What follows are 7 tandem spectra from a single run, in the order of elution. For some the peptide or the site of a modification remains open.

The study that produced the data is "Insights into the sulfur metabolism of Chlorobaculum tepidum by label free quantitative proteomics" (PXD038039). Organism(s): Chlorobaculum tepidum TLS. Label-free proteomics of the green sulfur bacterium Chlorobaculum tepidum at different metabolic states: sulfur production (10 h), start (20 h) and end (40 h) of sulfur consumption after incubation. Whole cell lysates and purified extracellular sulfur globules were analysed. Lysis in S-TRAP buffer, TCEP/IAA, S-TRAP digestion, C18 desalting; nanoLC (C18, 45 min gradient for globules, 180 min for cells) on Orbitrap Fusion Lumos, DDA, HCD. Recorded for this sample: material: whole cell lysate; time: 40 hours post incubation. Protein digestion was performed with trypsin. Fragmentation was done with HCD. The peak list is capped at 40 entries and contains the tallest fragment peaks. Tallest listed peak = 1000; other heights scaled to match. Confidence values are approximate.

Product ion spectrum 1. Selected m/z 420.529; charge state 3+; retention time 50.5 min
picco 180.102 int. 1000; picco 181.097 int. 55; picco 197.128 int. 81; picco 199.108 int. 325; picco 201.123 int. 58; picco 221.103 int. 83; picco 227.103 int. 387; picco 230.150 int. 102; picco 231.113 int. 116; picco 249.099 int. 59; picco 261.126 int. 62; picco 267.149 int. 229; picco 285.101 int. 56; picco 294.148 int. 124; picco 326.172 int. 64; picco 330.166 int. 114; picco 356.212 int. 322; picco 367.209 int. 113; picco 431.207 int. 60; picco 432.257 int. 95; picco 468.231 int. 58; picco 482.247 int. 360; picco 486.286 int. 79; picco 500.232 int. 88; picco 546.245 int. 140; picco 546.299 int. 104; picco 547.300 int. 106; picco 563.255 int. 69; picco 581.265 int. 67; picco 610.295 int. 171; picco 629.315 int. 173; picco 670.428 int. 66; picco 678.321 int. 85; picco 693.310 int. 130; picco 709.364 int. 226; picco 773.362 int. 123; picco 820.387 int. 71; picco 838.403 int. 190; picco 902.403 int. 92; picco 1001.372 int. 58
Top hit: LM(ox)PEVNEHM(ox)K
Assignment confidence: probable
Molecular formula: C52H86N14O18S2; Bonds covered: 5 of 9
Peaks accounted for:
picco 180.102 int. 1000 [?]; picco 181.097 int. 55 [?]; picco 197.128 int. 81 [b2-CH4SO+]; picco 199.108 int. 325 [?]; picco 201.123 int. 58 [?]; picco 221.103 int. 83 [?]; picco 227.103 int. 387 [?]; picco 230.150 int. 102 [y2-CH4SO+]; picco 231.113 int. 116 [?]; picco 249.099 int. 59 [?]; picco 261.126 int. 62 [b2+]; picco 267.149 int. 229 [?]; picco 285.101 int. 56 [?]; picco 294.148 int. 124 [y2+]; picco 326.172 int. 64 [?]; picco 330.166 int. 114 [?]; picco 356.212 int. 322 [?]; picco 367.209 int. 113 [y3-CH4SO+]; picco 431.207 int. 60 [y3+]; picco 432.257 int. 95 [?]; picco 468.231 int. 58 [y8-CH4SO++]; picco 482.247 int. 360 [?]; picco 486.286 int. 79 [?]; picco 500.232 int. 88 [y8++]; picco 546.245 int. 140 [?]; picco 546.299 int. 104 [?]; picco 547.300 int. 106 [?]; picco 563.255 int. 69 [?]; picco 581.265 int. 67 [?]; picco 610.295 int. 171 [y5-CH4SO+]; picco 629.315 int. 173 [?]; picco 670.428 int. 66 [?]; picco 678.321 int. 85 [?]; picco 693.310 int. 130 [?]; picco 709.364 int. 226 [y6-CH4SO+]; picco 773.362 int. 123 [y6+]; picco 820.387 int. 71 [?]; picco 838.403 int. 190 [y7-CH4SO+]; picco 902.403 int. 92 [y7+]; picco 1001.372 int. 58 [?]

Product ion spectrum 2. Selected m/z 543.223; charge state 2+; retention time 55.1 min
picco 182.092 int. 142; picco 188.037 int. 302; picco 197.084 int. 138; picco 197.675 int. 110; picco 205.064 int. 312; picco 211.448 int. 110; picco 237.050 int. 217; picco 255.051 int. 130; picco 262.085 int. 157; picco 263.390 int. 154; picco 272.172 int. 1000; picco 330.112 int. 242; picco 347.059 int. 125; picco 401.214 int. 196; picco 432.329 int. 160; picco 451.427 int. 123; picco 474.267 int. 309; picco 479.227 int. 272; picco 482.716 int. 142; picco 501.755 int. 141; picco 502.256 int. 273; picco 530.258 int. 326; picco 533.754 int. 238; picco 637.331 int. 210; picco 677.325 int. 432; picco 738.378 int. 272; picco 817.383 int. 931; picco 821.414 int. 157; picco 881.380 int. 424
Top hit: GM(ox)GM(ox)FEEPR
Assignment confidence: confident
Molecular formula: C44H68N12O16S2; Bonds covered: 6 of 8
Peaks accounted for:
picco 182.092 int. 142 [?]; picco 188.037 int. 302 [?]; picco 197.084 int. 138 [?]; picco 197.675 int. 110 [?]; picco 205.064 int. 312 [b2+]; picco 211.448 int. 110 [?]; picco 237.050 int. 217 [?]; picco 255.051 int. 130 [?]; picco 262.085 int. 157 [b3+]; picco 263.390 int. 154 [?]; picco 272.172 int. 1000 [y2+]; picco 330.112 int. 242 [?]; picco 347.059 int. 125 [?]; picco 401.214 int. 196 [y3+]; picco 432.329 int. 160 [?]; picco 451.427 int. 123 [?]; picco 474.267 int. 309 [?]; picco 479.227 int. 272 [?]; picco 482.716 int. 142 [?]; picco 501.755 int. 141 [?]; picco 502.256 int. 273 [?]; picco 530.258 int. 326 [y4+]; picco 533.754 int. 238 [?]; picco 637.331 int. 210 [?]; picco 677.325 int. 432 [y5+]; picco 738.378 int. 272 [?]; picco 817.383 int. 931 [y7-CH4SO+]; picco 821.414 int. 157 [?]; picco 881.380 int. 424 [y7+]

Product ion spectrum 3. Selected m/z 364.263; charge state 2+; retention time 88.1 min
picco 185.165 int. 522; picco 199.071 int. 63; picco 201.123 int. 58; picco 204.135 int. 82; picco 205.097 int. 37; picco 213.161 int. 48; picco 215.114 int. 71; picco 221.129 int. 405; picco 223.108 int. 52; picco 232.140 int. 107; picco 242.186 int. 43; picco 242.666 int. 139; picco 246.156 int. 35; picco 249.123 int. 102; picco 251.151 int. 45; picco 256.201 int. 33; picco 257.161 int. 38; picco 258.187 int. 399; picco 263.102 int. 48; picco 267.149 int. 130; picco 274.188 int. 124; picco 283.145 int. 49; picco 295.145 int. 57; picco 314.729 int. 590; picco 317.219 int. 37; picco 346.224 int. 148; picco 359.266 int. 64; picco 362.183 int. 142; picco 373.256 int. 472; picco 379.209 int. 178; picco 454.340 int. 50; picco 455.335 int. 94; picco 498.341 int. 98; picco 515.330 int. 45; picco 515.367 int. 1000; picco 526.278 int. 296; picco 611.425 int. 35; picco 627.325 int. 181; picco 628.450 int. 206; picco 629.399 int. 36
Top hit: unassigned

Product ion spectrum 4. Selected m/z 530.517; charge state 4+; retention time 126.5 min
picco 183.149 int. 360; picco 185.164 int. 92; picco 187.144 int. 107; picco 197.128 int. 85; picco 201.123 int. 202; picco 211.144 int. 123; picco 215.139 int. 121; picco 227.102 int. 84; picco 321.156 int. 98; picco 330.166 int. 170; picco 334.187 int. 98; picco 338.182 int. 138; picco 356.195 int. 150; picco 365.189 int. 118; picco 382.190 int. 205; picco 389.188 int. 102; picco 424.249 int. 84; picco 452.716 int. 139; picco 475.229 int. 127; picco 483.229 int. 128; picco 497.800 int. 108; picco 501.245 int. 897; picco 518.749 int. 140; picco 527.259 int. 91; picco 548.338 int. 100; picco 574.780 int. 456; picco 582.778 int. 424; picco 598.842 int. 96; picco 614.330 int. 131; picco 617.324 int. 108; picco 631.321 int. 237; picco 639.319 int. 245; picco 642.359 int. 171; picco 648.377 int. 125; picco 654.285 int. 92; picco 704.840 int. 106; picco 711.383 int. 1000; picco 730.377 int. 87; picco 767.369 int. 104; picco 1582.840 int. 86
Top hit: LMHITDTHAQLM(ox)PIYYR
Assignment confidence: likely
Lower-ranked matches: LM(ox)HITDTHAQLMPIYYR - unlikely
The fragments leave the site open.
Peaks accounted for (top candidate):
picco 183.149 int. 360 [internal PI-CO]; picco 185.164 int. 92 [?]; picco 187.144 int. 107 [internal IT-CO]; picco 197.128 int. 85 [internal IT-H2O]; picco 201.123 int. 202 [?]; picco 211.144 int. 123 [internal PI]; picco 215.139 int. 121 [internal IT]; picco 227.102 int. 84 [?]; picco 321.156 int. 98 [y2-NH3+]; picco 330.166 int. 170 [internal ITD]; picco 334.187 int. 98 [?]; picco 338.182 int. 138 [y2+]; picco 356.195 int. 150 [y5++]; picco 365.189 int. 118 [?]; picco 382.190 int. 205 [b3+]; picco 389.188 int. 102 [internal QLM(ox)]; picco 424.249 int. 84 [?]; picco 452.716 int. 139 [?]; picco 475.229 int. 127 [b8++]; picco 483.229 int. 128 [?]; picco 497.800 int. 108 [?]; picco 501.245 int. 897 [y3+]; picco 518.749 int. 140 [?]; picco 527.259 int. 91 [?]; picco 548.338 int. 100 [?]; picco 574.780 int. 456 [b10++]; picco 582.778 int. 424 [?]; picco 598.842 int. 96 [?]; picco 614.330 int. 131 [y4+]; picco 617.324 int. 108 [?]; picco 631.321 int. 237 [b11++]; picco 639.319 int. 245 [?]; picco 642.359 int. 171 [?]; picco 648.377 int. 125 [?]; picco 654.285 int. 92 [?]; picco 704.840 int. 106 [b12++]; picco 711.383 int. 1000 [y5+]; picco 730.377 int. 87 [?]; picco 767.369 int. 104 [?]; picco 1582.840 int. 86 [?]

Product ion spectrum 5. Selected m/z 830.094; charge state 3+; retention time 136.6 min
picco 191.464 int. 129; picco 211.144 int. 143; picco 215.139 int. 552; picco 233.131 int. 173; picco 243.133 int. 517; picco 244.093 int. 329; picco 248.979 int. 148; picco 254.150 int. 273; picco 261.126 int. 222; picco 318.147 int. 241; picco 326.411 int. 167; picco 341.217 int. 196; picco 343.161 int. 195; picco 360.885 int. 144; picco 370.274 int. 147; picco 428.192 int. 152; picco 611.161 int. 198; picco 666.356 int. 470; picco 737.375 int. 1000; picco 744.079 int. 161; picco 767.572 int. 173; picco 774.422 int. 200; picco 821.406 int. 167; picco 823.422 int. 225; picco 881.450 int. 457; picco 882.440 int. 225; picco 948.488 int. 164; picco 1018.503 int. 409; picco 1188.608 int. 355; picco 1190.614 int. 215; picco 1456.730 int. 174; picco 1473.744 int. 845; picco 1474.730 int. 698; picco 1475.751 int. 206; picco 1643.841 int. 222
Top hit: IEAGDVM(ox)IGLPSTGLHTNGYSLAR
Assignment confidence: probable
Molecular formula: C107H174N30O36S; Bonds covered: 7 of 23
Peaks accounted for:
picco 191.464 int. 129 [?]; picco 211.144 int. 143 [internal LP]; picco 215.139 int. 552 [a2+]; picco 233.131 int. 173 [internal M(ox)I-CO]; picco 243.133 int. 517 [b2+]; picco 244.093 int. 329 [internal AGD]; picco 248.979 int. 148 [?]; picco 254.150 int. 273 [?]; picco 261.126 int. 222 [internal M(ox)I]; picco 318.147 int. 241 [internal M(ox)IG]; picco 326.411 int. 167 [?]; picco 341.217 int. 196 [?]; picco 343.161 int. 195 [internal AGDV]; picco 360.885 int. 144 [?]; picco 370.274 int. 147 [?]; picco 428.192 int. 152 [?]; picco 611.161 int. 198 [?]; picco 666.356 int. 470 [y6+]; picco 737.375 int. 1000 [y14++]; picco 744.079 int. 161 [?]; picco 767.572 int. 173 [?]; picco 774.422 int. 200 [?]; picco 821.406 int. 167 [?]; picco 823.422 int. 225 [?]; picco 881.450 int. 457 [y8+]; picco 882.440 int. 225 [?]; picco 948.488 int. 164 [?]; picco 1018.503 int. 409 [y9+]; picco 1188.608 int. 355 [y11+]; picco 1190.614 int. 215 [?]; picco 1456.730 int. 174 [y14-NH3+]; picco 1473.744 int. 845 [y14+]; picco 1474.730 int. 698 [?]; picco 1475.751 int. 206 [?]; picco 1643.841 int. 222 [y16+]

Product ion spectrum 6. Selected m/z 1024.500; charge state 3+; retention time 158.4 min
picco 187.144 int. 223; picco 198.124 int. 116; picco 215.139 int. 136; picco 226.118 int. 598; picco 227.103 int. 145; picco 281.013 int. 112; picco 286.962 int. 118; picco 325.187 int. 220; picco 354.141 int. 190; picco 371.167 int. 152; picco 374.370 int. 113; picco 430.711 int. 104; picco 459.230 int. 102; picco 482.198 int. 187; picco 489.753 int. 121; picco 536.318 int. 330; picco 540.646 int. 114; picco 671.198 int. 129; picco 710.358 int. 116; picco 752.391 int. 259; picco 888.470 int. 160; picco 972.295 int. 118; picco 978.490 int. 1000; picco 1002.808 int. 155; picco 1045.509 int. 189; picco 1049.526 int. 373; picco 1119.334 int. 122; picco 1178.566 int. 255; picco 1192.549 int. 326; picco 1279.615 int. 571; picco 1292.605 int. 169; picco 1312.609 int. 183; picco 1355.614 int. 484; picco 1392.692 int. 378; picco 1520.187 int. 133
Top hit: TIMGGIHSTFM(ox)YPQVLTEAPETDYVVR
Assignment confidence: probable
Molecular formula: C137H211N33O43S2; Bonds covered: 12 of 26
Peaks accounted for:
picco 187.144 int. 223 [a2+]; picco 198.124 int. 116 [internal PQ-CO]; picco 215.139 int. 136 [b2+]; picco 226.118 int. 598 [internal PQ]; picco 227.103 int. 145 [internal PE]; picco 281.013 int. 112 [?]; picco 286.962 int. 118 [?]; picco 325.187 int. 220 [internal PQV]; picco 354.141 int. 190 [?]; picco 371.167 int. 152 [?]; picco 374.370 int. 113 [?]; picco 430.711 int. 104 [?]; picco 459.230 int. 102 [?]; picco 482.198 int. 187 [?]; picco 489.753 int. 121 [y8++]; picco 536.318 int. 330 [y4+]; picco 540.646 int. 114 [?]; picco 671.198 int. 129 [?]; picco 710.358 int. 116 [b7+]; picco 752.391 int. 259 [y6+]; picco 888.470 int. 160 [?]; picco 972.295 int. 118 [?]; picco 978.490 int. 1000 [y8+]; picco 1002.808 int. 155 [?]; picco 1045.509 int. 189 [b10+]; picco 1049.526 int. 373 [y9+]; picco 1119.334 int. 122 [?]; picco 1178.566 int. 255 [y10+]; picco 1192.549 int. 326 [b11+]; picco 1279.615 int. 571 [y11+]; picco 1292.605 int. 169 [?]; picco 1312.609 int. 183 [?]; picco 1355.614 int. 484 [b12+]; picco 1392.692 int. 378 [y12+]; picco 1520.187 int. 133 [?]

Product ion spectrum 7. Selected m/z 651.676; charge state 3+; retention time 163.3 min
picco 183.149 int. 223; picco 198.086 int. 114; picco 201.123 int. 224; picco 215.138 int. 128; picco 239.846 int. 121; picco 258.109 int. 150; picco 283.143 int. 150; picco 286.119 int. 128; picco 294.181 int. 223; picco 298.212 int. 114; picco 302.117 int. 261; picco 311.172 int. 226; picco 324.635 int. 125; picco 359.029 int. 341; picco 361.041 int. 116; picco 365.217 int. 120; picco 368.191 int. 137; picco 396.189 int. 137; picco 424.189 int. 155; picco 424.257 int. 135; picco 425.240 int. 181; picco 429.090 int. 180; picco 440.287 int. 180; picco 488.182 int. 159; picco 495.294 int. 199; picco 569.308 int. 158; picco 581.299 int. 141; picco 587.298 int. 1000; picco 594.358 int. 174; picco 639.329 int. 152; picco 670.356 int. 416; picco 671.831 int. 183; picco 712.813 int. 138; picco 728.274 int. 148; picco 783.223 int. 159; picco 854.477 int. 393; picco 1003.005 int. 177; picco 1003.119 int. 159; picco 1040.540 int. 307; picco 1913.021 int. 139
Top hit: QSLLAVPGM(ox)GEAITGFAFK
Assignment confidence: probable
Molecular formula: C89H141N21O26S; Bonds covered: 6 of 18
Peaks accounted for:
picco 183.149 int. 223 [?]; picco 198.086 int. 114 [b2-H2O+]; picco 201.123 int. 224 [?]; picco 215.138 int. 128 [?]; picco 239.846 int. 121 [?]; picco 258.109 int. 150 [internal GEA]; picco 283.143 int. 150 [?]; picco 286.119 int. 128 [?]; picco 294.181 int. 223 [y2+]; picco 298.212 int. 114 [internal LLA]; picco 302.117 int. 261 [internal PGM(ox)]; picco 311.172 int. 226 [b3-H2O+]; picco 324.635 int. 125 [?]; picco 359.029 int. 341 [?]; picco 361.041 int. 116 [?]; picco 365.217 int. 120 [y3+]; picco 368.191 int. 137 [?]; picco 396.189 int. 137 [?]; picco 424.189 int. 155 [?]; picco 424.257 int. 135 [b4-H2O+]; picco 425.240 int. 181 [b4-NH3+]; picco 429.090 int. 180 [?]; picco 440.287 int. 180 [?]; picco 488.182 int. 159 [internal PGM(ox)GE]; picco 495.294 int. 199 [b5-H2O+]; picco 569.308 int. 158 [y5+]; picco 581.299 int. 141 [?]; picco 587.298 int. 1000 [?]; picco 594.358 int. 174 [b6-H2O+]; picco 639.329 int. 152 [?]; picco 670.356 int. 416 [y6+]; picco 671.831 int. 183 [?]; picco 712.813 int. 138 [?]; picco 728.274 int. 148 [?]; picco 783.223 int. 159 [?]; picco 854.477 int. 393 [y8+]; picco 1003.005 int. 177 [?]; picco 1003.119 int. 159 [?]; picco 1040.540 int. 307 [y10+]; picco 1913.021 int. 139 [?]